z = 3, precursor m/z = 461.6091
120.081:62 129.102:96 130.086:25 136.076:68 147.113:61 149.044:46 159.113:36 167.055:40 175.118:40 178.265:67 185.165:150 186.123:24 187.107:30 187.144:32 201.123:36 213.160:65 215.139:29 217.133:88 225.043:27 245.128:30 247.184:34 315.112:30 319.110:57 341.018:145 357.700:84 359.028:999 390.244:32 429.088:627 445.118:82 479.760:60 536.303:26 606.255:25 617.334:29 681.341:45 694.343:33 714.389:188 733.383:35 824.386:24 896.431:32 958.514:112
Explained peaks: 175.118 y1 | 617.334 y5 | 714.389 y6 | 357.700 y6^2 | 958.514 y8 | 479.760 y8^2 | 536.303 y9^2 | 213.160 b2 | 185.165 a2 | 120.081 immonium F
Assignment: LVVLPFPGKEQR
Estimated confidence: confident
Formula: C65H107N17O16 | Theoretical neutral mass: 1381.8082 Da | Intensity explained: 22% | Bonds covered: 6 of 11 | Species: Mus musculus | Neutral mass: 1381.805 Da | Residues whose order the peaks leave open: L1-V2, P5-F6, G8-Q11

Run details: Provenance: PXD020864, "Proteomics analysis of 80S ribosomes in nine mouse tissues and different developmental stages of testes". This one is from Mus musculus. Experimental condition: material: kidney; time: adult; extract: 80S ribosome (monosome) proteins. Proteins were cut into peptides with trypsin. Acquisition: HCD on Orbitrap Fusion Lumos.